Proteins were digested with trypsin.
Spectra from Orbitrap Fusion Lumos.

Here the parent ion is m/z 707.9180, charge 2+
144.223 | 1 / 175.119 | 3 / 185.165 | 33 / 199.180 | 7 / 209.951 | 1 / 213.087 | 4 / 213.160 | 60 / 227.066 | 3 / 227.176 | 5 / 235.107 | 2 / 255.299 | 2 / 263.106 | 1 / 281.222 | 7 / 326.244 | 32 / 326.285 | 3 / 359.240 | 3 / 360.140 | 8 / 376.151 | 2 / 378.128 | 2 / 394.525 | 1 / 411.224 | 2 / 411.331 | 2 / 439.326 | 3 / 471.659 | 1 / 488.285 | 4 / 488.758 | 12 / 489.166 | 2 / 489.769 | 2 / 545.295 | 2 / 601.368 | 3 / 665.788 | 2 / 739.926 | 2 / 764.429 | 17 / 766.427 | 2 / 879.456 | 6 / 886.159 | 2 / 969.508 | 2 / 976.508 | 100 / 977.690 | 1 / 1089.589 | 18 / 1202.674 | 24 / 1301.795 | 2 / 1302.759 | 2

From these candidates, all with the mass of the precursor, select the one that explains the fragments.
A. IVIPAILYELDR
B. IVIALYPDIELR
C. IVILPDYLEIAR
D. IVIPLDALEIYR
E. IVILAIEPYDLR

Candidate C, IVILPDYLEIAR.

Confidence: 0.99
Assignments: {"y_1": 175.119, "a_2": 185.165, "IL-CO internal": 199.180, "PD internal": 213.087, "b_2": 213.160, "IL internal": 227.176, "b_3": 326.244, "y_3": 359.240, "PDY internal": 376.151, "a_4": 411.331, "b_4": 439.326, "y_4": 488.285, "y_8^2": 488.758, "y_9^2": 545.295, "y_5": 601.368, "y_6": 764.429, "y_7": 879.456, "y_8": 976.508, "y_9": 1089.589, "y_10": 1202.674}